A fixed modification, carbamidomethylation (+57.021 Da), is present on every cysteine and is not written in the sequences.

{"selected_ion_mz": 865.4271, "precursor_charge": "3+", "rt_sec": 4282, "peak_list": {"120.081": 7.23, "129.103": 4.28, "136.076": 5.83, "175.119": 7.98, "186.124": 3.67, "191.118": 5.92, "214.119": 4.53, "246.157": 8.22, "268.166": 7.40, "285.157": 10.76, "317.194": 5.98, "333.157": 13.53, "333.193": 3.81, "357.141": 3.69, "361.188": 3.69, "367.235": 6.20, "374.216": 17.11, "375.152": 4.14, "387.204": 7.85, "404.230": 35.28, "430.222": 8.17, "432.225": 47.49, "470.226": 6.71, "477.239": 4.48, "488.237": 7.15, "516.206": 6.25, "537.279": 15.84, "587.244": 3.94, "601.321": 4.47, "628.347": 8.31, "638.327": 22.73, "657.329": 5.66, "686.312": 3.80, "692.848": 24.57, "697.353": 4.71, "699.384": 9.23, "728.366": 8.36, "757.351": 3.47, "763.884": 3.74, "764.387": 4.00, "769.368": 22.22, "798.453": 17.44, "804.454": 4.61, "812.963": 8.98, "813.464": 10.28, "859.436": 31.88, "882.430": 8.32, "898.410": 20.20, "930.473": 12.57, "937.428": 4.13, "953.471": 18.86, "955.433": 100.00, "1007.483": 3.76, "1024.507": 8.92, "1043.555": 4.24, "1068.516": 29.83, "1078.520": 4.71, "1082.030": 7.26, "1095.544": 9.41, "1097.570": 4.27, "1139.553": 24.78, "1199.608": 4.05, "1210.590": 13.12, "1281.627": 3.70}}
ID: AFGGVPVAVTNDANAAALGEMTYGAAR
Posterior probability: 99%
PTMs: none | Formula: C112H176N32O37S | Precursor mass error: -0.0 ppm | Share of listed intensity explained: 65% | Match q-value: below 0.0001 | Neutral mass: 2593.259 Da
Ions assigned:
y1	175.12
y2	246.16
y3	317.19
y4	374.22
y5	537.28
y6	638.33
y7	769.37
y8	898.41
y9	955.43
y10	1068.52
y11	1139.55
y12	1210.59
y13	1281.63
y22++	1082.03
b4	333.16
b5	432.23
b7	628.35
b8	699.38
b9	798.45
b13	1199.61
y9-H2O	937.43
y21-H2O++	1024.51
a2	191.12
a5	404.23
internal GGV	214.12
internal PVA	268.17
internal FGGV	361.19
internal VPVA	367.24
imm F	120.08
imm Y	136.08
Probably co-isolated: ASDTIISAASCTTNCLAPMADALNK, charge 3, m/z 866.07; its peaks: b4 375.15, b5 488.24, b6 601.32, y8 859.44, y9 930.47, y10 1043.56

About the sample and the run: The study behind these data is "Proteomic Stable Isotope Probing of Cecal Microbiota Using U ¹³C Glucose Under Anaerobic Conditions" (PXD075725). Recorded for this sample: organism: mouse cecal microbiota; treatment: 100% U-13C glucose labelling; medium: deoxygenated M9 medium with 0.3 g/L sodium thioglycolate; setting: anaerobic incubation. Proteolysis: trypsin. Precursors were fragmented using HCD; instrument: Orbitrap Fusion Lumos.